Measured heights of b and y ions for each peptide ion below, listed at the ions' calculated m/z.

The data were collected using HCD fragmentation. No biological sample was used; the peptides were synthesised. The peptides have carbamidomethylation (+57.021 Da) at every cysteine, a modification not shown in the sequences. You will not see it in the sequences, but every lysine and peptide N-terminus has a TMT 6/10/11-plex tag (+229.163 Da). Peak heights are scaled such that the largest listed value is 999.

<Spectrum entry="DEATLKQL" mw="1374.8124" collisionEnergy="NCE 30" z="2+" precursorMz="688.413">
<mz>345.197 474.240 545.277 558.837 617.418 622.866 646.325 730.502 759.409 831.550 902.587 1031.630</mz>
<relInt>789 599 280 999 460 999 410 240 320 190 250 210</relInt>
<assignment>"b1+" "b2+" "b3+" "b6++" "y3+" "b7++" "b4+" "y4+" "b5+" "y5+" "y6+" "y7+"</assignment>
</Spectrum>

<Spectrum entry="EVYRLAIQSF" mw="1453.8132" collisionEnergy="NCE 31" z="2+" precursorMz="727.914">
<mz>166.086 253.118 359.213 381.177 445.768 458.281 481.287 494.261 537.829 601.858 621.345 645.374 678.382 777.446 834.483 890.530 961.567 997.547 1074.651 1096.615 1202.709</mz>
<relInt>190 190 290 110 40 170 240 20 220 999 90 619 20 60 60 30 100 190 190 340 110</relInt>
<assignment>"y1+" "y2+" "b1+" "y3+" "b5++" "b2+" "b6++" "y4+" "b7++" "b8++" "b3+" "b9++" "y6+" "b4+" "y7+" "b5+" "b6+" "y8+" "b7+" "y9+" "b8+"</assignment>
</Spectrum>

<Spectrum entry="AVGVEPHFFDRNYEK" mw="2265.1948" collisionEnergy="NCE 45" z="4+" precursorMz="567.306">
<mz>301.207 376.276 400.276 457.297 460.264 469.766 495.600 505.318 527.280 556.366 600.814 668.382 674.348 685.408 742.896 782.425 791.404</mz>
<relInt>310 190 240 999 20 130 20 120 20 470 130 80 260 390 70 100 40</relInt>
<assignment>"b1+" "y1+" "b2+" "b3+" "b7++" "y5++" "b11+++" "y2+" "y6++" "b4+" "y7++" "y3+" "y8++" "b5+" "b11++" "y4+" "y10++"</assignment>
</Spectrum>

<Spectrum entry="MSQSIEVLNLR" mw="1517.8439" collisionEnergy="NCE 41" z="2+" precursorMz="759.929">
<mz>175.119 288.203 361.211 402.246 448.243 515.330 576.301 614.398 663.333 743.441 776.417 856.525 905.460 943.557 1004.528 1071.616 1117.612 1158.648 1231.655 1344.740</mz>
<relInt>809 140 330 120 200 120 310 380 539 130 420 80 999 180 360 90 70 300 40 140</relInt>
<assignment>"y1+" "y2+" "b1+" "y3+" "b2+" "y4+" "b3+" "y5+" "b4+" "y6+" "b5+" "y7+" "b6+" "y8+" "b7+" "y9+" "b8+" "y10+" "b9+" "b10+"</assignment>
</Spectrum>

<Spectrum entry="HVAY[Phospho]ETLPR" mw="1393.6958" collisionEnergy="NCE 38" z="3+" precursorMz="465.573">
<mz>175.119 184.118 233.652 269.171 272.172 367.229 385.256 390.686 455.207 466.298 486.303 537.335 615.346 780.364 858.376 929.413</mz>
<relInt>130 90 110 80 330 999 100 100 20 250 230 190 140 20 90 40</relInt>
<assignment>"y1+" "b1++" "b2++" "b3++" "y2+" "b1+" "y3+" "b4++" "b5++" "b2+" "y4+" "b3+" "y5+" "b4+" "y6+" "y7+"</assignment>
</Spectrum>

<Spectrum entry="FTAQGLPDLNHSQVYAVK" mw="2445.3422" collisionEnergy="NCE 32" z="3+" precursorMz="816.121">
<mz>376.276 377.239 475.344 478.286 546.381 549.323 580.835 637.856 677.382 694.398 709.445 712.380 734.403 751.912 755.896 800.438 808.513 819.925 847.488 856.980 869.460 885.491 936.572 950.991 985.039 986.510 1023.604 1035.563 1036.044 1059.567 1160.662 1172.651 1274.705 1286.694 1599.869</mz>
<relInt>579 90 310 80 490 80 280 80 170 110 999 350 300 20 400 240 470 400 839 30 430 80 360 150 30 140 539 50 70 420 100 150 50 390 40</relInt>
<assignment>"y1+" "b1+" "y2+" "b2+" "y3+" "b3+" "y8++" "y9++" "b4+" "y10++" "y4+" "b11++" "b5+" "y11++" "b12++" "y12++" "y5+" "b13++" "b6+" "y13++" "b14++" "y14++" "y6+" "b15++" "y16++" "b16++" "y7+" "y17++" "b17++" "b8+" "y8+" "b9+" "y9+" "b10+" "y12+"</assignment>
</Spectrum>